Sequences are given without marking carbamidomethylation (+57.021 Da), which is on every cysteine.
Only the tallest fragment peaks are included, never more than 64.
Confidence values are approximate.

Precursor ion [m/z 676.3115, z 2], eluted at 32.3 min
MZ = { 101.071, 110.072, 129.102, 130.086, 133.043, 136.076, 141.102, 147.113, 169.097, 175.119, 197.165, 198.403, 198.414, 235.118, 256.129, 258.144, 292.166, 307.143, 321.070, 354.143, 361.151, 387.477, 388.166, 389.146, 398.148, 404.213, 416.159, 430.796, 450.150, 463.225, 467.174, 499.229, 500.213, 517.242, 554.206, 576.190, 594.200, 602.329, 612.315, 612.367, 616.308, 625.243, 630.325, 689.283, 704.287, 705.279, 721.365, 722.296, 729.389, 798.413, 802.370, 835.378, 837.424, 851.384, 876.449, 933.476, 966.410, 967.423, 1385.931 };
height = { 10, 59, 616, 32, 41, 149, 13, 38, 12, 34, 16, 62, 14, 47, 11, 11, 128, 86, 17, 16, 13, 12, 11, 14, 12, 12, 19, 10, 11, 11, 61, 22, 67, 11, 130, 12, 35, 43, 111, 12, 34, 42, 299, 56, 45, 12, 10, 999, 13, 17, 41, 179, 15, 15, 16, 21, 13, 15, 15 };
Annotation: 147.113 [y1], 307.143 [y2], 467.174 [y3], 554.206 [y4], 625.243 [y5], 722.296 [y6], 835.378 [y7], 389.146 [b3], 517.242 [b4], 630.325 [b5], 798.413 [b7], 129.102 [y1-H2O], 130.086 [y1-NH3], 450.150 [y3-NH3], 704.287 [y6-H2O], 499.229 [b4-H2O], 500.213 [b4-NH3], 612.315 [b5-H2O], 361.151 [a3], 602.329 [a5], 141.102 [internal PA-CO], 169.097 [internal PA], 256.129 [internal PAS], 292.166 [internal YK], 321.070 [internal CC], 416.159 [internal PASC], 576.190 [internal PASCC], 101.071 [Imm-Q], 133.043 [Imm-C(cam)], 136.076 [Imm-Y]
What it could be:
1. [Gln->pyro-Glu]-QNYKIPASCCK (almost certain, 99%)
Mods: cyclisation to pyroglutamate on the N-terminus | Calculated mass: 1350.6060 Da | Explained intensity: 83% | Backbone bonds with an ion: 8 of 10 | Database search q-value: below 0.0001 | Protein: Tetraspanin (G4VS95) | Species: Schistosoma mansoni

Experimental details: This one is from Schistosoma mansoni. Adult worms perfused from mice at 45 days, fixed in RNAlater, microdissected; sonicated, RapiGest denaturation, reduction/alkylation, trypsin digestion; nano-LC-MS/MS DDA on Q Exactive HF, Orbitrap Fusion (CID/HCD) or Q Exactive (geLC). Sample details: material: esophageal fragment; time: adult, 45 days after mouse infection. Protein digestion was performed with trypsin.